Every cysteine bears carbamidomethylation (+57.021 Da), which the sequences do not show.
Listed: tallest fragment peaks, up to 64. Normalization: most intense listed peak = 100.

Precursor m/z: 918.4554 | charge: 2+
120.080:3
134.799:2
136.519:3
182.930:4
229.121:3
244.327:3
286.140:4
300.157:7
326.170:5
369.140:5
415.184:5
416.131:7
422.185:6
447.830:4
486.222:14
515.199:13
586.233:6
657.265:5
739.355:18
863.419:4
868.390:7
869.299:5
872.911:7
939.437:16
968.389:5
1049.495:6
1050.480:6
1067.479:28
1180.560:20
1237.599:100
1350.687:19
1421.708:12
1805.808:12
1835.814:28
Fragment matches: y3 +SCR 422.185 | y6 +GIF 739.355 | y7 +E 868.390 | y8 +A 939.437 | y9 +Q 1067.479 | y10 +L 1180.560 | y11 +G 1237.599 | y12 +I 1350.687 | y13 +A 1421.708 | b3 +ADV 286.140 | b4 +E 415.184 | b5 +A 486.222 | y9-18 1049.495 | y9-17 1050.480 | VE internal 229.121 | VEA internal 300.157 | imm(F) 120.080
Potential peptides:
- ADVEAIGLQAEGIFSCR (99%)
Molecular formula: C78H126N22O27S
Theoretical neutral mass: 1834.8883 Da
Error: +4.3 ppm
Bond coverage: 10 of 16
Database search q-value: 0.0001

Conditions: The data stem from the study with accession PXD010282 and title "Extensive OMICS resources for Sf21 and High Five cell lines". Organisms in this study: Spodoptera frugiperda and Trichoplusia ni. Conditions of this sample: strain: High Five; material: cells; extract: tryptic peptides, high pH reversed-phase prefractionated; method: MaxQuant Andromeda peak list, HCD FTMS. The digest was prepared with trypsin. Multiply charged fragments may be listed at their singly charged m/z, since the data were charge-deconvoluted.